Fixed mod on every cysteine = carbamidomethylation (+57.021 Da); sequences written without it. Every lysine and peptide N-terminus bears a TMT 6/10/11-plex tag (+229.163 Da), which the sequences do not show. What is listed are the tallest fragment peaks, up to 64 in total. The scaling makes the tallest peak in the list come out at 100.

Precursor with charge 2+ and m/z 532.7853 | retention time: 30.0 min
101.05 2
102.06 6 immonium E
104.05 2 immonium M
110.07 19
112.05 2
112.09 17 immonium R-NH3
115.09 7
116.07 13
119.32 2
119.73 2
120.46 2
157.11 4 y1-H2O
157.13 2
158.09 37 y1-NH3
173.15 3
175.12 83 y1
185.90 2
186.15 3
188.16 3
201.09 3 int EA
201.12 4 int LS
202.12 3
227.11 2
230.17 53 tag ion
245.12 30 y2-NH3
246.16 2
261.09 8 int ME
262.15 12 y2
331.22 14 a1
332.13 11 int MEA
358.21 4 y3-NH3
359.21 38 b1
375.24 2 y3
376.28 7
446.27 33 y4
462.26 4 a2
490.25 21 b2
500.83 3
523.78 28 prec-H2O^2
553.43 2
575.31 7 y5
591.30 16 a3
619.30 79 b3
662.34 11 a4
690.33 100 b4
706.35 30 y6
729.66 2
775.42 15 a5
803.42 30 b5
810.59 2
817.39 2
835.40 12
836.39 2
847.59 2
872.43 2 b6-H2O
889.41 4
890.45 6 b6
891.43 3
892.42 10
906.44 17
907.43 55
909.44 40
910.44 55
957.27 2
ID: EMEALSR
Certainty: confident
Other contenders: n/a
Mods: only the fixed ones; Calculated monoisotopic mass: 1063.5535 Da; Share of listed intensity explained: 71%; Backbone bonds with an ion: 6 of 6; Source protein: Monocarboxylate transporter 2 (Slc16a7, Q63344); Position in protein: 457-463; Protein's organism: Rattus norvegicus; Residues whose order the peaks leave open: none

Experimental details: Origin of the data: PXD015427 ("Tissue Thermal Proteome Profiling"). This one is from Rattus norvegicus. Proteolytic enzyme: trypsin. Instrument = Q Exactive; fragmentation = HCD.